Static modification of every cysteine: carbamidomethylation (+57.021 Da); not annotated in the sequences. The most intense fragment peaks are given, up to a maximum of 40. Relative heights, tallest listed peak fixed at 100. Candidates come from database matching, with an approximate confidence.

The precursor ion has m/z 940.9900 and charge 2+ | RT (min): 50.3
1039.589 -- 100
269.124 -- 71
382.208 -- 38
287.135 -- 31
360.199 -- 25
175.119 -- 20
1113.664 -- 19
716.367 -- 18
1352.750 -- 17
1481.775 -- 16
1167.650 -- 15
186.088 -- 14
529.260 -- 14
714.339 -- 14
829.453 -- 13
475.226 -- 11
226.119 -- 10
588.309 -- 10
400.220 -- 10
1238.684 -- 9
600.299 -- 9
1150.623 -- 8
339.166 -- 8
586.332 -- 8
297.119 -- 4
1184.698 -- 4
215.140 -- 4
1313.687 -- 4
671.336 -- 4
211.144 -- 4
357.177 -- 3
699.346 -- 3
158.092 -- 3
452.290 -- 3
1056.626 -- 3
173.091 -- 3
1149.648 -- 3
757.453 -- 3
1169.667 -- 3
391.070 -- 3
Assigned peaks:
| m/z | ion |
|---|---|
| 158.092 | a2 |
| 173.091 | int. AT |
| 175.119 | y1 |
| 186.088 | b2 |
| 211.144 | int. PI |
| 215.140 | int. TI |
| 226.119 | int. QP |
| 269.124 | b3-H2O |
| 287.135 | b3 |
| 339.166 | int. IEN-H2O |
| 357.177 | int. IEN |
| 360.199 | y3 |
| 382.208 | b4-H2O |
| 400.220 | b4 |
| 452.290 | int. QPIL |
| 475.226 | y4 |
| 529.260 | b5 |
| 588.309 | y5 |
| 699.346 | y6-NH3 |
| 714.339 | b7 |
| 716.367 | y6 |
| 829.453 | y7 |
| 1039.589 | y9 |
| 1149.648 | y10-H2O |
| 1150.623 | y10-NH3 |
| 1167.650 | y10 |
| 1238.684 | y11 |
| 1481.775 | y13 |
Peptide call: [Carbamyl]-AATIENAQPILQIDNAR [0.90]
Mods: carbamylation on the N-terminus
Mass error: -5.2 ppm
Explained intensity: 86%
Backbone bonds with an ion: 13 of 16
Protein: Keratin, type I cytoskeletal 16 (KRT16, P08779)
Location: 180-196
Taxon: Homo sapiens
Order taken from the database: A1-A2, P9-I10, N15-A16

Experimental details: The sample derives from Homo sapiens. Conditions of this sample: material: lung tissue; clinical group: lung squamous cell carcinoma tumor; method: label-free LC-MS/MS, Q Exactive, basic reversed-phase fractionation; fraction: bRPLC fraction 03. Fragmentation was carried out by HCD.